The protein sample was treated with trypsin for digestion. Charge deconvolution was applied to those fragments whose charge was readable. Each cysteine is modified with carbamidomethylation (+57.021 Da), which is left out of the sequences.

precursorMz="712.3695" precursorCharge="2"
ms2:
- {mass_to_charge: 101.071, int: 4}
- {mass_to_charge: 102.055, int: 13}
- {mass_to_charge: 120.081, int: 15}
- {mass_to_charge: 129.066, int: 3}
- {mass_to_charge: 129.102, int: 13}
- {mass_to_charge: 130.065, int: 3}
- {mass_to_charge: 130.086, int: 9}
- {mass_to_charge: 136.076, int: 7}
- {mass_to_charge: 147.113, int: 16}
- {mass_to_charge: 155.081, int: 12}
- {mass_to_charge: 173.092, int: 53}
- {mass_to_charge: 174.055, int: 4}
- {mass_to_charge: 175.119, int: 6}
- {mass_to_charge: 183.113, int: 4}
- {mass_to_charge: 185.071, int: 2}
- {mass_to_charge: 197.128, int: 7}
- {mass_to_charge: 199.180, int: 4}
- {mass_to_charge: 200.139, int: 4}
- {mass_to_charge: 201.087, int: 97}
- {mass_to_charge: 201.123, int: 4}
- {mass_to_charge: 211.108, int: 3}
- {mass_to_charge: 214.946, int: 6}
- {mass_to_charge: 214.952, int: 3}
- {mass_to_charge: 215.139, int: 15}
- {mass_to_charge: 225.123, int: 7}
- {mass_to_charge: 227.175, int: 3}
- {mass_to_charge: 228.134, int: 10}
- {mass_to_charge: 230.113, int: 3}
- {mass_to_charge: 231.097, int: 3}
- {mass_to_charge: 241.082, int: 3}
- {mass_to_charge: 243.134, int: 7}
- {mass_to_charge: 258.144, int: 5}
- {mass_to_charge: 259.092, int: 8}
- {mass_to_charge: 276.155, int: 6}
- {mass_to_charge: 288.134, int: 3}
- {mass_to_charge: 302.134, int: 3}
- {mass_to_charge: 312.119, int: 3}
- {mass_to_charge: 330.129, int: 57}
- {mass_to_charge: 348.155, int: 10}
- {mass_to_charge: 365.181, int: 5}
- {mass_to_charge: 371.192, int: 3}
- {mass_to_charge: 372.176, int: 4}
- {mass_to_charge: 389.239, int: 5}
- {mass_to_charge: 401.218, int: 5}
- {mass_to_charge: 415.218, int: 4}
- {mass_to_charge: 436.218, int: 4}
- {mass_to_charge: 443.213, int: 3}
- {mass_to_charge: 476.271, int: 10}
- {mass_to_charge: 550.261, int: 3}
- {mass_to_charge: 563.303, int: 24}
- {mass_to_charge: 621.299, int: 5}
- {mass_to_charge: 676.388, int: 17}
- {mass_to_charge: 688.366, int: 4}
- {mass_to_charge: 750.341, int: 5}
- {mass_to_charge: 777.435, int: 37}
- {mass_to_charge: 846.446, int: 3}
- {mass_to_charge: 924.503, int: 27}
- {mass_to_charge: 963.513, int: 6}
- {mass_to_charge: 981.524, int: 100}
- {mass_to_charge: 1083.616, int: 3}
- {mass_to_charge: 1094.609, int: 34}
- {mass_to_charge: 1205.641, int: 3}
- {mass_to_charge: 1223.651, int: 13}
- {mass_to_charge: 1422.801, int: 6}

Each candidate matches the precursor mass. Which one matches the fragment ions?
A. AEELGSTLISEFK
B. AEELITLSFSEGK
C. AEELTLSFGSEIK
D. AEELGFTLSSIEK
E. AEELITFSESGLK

Answer: D

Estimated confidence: high
Ions assigned: 147.113 y1 +K | 276.155 y2 +E | 389.239 y3 +I | 476.271 y4 +S | 563.303 y5 +S | 676.388 y6 +L | 777.435 y7 +T | 924.503 y8 +F | 981.524 y9 +G | 1094.609 y10 +L | 1223.651 y11 +E | 201.087 b2 +AE | 330.129 b3 +E | 443.213 b4 +L | 129.102 y1-H2O | 130.086 y1-NH3 | 258.144 y2-H2O | 963.513 y9-H2O | 1205.641 y11-H2O | 312.119 b3-H2O | 173.092 a2 | 302.134 a3 | 415.218 a4 | 183.113 int LS-H2O | 197.128 int TL-H2O | 201.123 int LS | 215.139 int TL | 225.123 int EL-H2O | 231.097 int EE-CO | 241.082 int EE-H2O | 243.134 int EL | 259.092 int EE | 372.176 int EEL | 102.055 E immonium | 120.081 F immonium